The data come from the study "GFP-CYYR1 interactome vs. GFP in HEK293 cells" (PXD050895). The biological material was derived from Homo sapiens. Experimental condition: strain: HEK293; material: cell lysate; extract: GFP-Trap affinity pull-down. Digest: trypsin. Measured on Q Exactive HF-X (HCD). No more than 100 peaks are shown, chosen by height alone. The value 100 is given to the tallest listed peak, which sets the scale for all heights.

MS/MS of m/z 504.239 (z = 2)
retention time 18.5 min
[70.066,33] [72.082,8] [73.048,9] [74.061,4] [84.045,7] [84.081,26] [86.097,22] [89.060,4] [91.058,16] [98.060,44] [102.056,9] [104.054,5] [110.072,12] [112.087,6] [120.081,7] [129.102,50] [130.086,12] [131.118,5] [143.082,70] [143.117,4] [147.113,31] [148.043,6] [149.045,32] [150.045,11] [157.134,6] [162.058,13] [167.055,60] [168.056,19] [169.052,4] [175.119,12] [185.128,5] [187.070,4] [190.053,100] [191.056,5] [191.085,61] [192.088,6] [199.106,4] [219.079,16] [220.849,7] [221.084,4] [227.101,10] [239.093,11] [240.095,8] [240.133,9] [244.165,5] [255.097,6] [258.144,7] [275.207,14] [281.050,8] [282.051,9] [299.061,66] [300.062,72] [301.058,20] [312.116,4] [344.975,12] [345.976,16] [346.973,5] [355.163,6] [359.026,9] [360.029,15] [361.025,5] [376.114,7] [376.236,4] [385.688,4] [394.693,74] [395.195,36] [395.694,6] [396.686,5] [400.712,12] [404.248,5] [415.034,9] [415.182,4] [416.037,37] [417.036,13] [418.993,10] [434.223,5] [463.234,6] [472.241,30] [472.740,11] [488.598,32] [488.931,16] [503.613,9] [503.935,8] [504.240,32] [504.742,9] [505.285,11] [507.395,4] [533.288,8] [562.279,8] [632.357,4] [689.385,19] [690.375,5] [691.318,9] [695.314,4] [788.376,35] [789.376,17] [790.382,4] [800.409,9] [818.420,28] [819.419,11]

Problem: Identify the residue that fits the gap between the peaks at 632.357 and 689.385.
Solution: A residue mass of 57.021, that of glycine (G), matches the observed gap of 57.028.

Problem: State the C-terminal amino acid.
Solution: Lysine, symbol K.

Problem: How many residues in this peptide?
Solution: 8 residues.

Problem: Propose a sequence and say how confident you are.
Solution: (+42.01)-M(+15.99)EGVEEKK - 99%

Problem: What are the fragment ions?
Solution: 147.113 y1, 275.207 y2, 404.248 y3, 533.288 y4, 632.357 y5, 689.385 y6, 818.420 y7, 190.053 b1, 376.114 b3, 129.102 y1-H2O, 130.086 y1-NH3, 258.144 y4-H2O++, 800.409 y7-H2O, 400.712 y7-H2O++, 255.097 b2-CH4SO, 312.116 b3-CH4SO, 162.058 a1, 472.241 parent-CH4SO++, 504.240 parent++, 72.082 imm(V), 84.045 imm(E-H2O), 84.081 imm(K-NH3), 102.056 imm(E), 104.054 imm(M), 191.056 b1 iso1, 472.740 parent-CH4SO++ iso1, 504.742 parent++ iso1, 819.419 y7 iso1

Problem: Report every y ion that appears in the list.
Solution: y1, y2, y3, y4, y5, y6 and y7.

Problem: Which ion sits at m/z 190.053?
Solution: mz=190.053; ion=b1; description=the first residue (M), charge 1+

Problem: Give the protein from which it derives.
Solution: Large ribosomal subunit protein uL30 (RPL7, P18124), residues 1 to 8.